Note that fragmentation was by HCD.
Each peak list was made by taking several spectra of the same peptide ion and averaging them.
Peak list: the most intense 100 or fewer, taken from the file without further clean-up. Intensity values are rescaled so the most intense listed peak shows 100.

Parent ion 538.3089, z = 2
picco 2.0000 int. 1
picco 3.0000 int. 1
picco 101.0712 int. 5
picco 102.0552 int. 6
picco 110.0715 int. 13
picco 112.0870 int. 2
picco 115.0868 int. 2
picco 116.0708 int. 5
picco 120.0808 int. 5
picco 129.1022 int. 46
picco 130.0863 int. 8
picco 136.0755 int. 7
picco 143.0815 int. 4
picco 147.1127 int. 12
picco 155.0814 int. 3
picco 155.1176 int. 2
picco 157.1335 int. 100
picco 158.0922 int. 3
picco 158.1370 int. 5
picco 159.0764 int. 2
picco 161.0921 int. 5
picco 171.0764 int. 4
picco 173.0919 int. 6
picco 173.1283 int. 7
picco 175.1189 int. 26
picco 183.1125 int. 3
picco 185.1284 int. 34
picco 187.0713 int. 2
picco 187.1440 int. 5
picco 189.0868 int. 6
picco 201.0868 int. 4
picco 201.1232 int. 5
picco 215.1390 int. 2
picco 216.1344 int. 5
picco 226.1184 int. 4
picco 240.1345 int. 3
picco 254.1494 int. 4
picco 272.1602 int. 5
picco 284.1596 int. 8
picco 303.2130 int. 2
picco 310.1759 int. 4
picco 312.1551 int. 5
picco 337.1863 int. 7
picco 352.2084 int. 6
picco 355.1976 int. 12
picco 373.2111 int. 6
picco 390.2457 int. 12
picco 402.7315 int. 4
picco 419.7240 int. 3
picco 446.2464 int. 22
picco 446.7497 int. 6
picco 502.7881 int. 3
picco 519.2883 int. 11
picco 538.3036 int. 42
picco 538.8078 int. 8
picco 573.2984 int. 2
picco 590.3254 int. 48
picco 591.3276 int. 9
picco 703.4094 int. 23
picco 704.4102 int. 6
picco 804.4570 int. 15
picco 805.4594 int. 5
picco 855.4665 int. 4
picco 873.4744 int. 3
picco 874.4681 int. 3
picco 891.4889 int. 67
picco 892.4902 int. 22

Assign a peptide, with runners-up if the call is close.
AISTIAESKR (confident, 99%)

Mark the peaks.
y1 (175.12) | y2 (303.21) | y3 (390.25) | y4 (519.29) | y5 (590.33) | y6 (703.41) | y6^2+ (352.21) | y7 (804.46) | y7^2+ (402.73) | y8 (891.49) | y8^2+ (446.25) | y9^2+ (502.79) | b2 (185.13) | b3 (272.16) | b4 (373.21) | y1-17 (158.09) | y5-17 (573.30) | y8-18 (873.47) | y8-17 (874.47) | b3-18 (254.15) | b4-18 (355.20) | a2 (157.13) | precursor^2+ (538.30) | internal ST-28 (161.09) | internal ST-18 (171.08) | internal AE-28 (173.09) | internal IS-28 (173.13) | internal IS-18 (183.11) | internal TI-28 (187.14) | internal ST (189.09) | internal AE (201.09) | internal IS (201.12) | internal TI (215.14) | internal SK (216.13) | immonium E (102.06) | immonium R-17 (112.09) | a2 13C (158.14) | y8^2+ 13C (446.75) | precursor^2+ 13C (538.81) | y5 13C (591.33) | y6 13C (704.41) | y7 13C (805.46) | y8 13C (892.49)